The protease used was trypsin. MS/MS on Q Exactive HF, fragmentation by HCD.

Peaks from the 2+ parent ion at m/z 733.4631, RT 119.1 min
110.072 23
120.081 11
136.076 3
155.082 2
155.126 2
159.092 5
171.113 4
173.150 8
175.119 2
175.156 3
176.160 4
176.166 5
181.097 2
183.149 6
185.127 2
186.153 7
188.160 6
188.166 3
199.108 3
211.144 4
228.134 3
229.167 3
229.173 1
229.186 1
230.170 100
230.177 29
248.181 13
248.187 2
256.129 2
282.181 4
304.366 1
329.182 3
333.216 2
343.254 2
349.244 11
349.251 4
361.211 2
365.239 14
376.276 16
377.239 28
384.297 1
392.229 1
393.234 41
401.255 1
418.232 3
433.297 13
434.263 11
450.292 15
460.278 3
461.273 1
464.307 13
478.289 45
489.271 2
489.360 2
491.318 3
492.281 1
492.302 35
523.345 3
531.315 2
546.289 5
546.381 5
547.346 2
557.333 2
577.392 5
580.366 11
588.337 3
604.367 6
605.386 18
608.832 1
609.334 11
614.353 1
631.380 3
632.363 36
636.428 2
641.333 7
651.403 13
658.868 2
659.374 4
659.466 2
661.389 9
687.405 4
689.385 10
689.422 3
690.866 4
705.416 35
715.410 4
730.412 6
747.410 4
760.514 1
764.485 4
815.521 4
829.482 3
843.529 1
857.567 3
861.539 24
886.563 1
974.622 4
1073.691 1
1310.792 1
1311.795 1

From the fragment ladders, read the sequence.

Precursor at m/z 733.4631 and 2+, hence neutral mass 1464.912 Da.

y ions read from the C-terminal end; the starting point is water plus a proton (19.018):
y1 376.276: +357.258 = K(+229.16)
y2 433.297: +57.021 = G
y3 580.366: +147.069 = F
y4 651.403: +71.037 = A
y5 764.485: +113.082 = L/I
y6 861.539: +97.054 = P
y7 974.622: +113.083 = L/I
y8 1073.691: +99.069 = V
From the last y ion up to MH+: 392.23 = Y with the terminal +229.16

From the N-terminus, the b series, with one proton (1.007) as its origin:
b1 393.234: +392.227 = Y with the terminal +229.16
b2 492.302: +99.068 = V
b3 605.386: +113.084 = L/I
b5 815.521: +210.135 = a gap, perhaps L/I + P
b6 886.563: +71.042 = A
Step from the final b ion to the whole peptide (MH+ - H2O): 561.35 = an unread stretch

The spectrum is assigned to [+229.1629]-YVLPLAFGK[+229.1629], calculated mass 1464.911 Da. Telling L from I takes more than these masses.

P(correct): 0.99
Annotation:
376.276: y1
433.297: y2
580.366: y3
651.403: y4
764.485: y5
861.539: y6
974.622: y7
1073.691: y8
393.234: b1
492.302: b2
605.386: b3
815.521: b5
886.563: b6
365.239: a1
464.307: a2
577.392: a3
282.181: PLA internal
120.081: F immonium
136.076: Y immonium
230.170: whole tag
Another precursor seems to contribute: [+229.1629]-MGAGIAVLFK[+229.1629]/2 at m/z 732.95, with b2 418.232, b3 489.271, y2 523.345, b4 546.289, y3 636.428, b5 659.374, b6 730.412, b7 829.482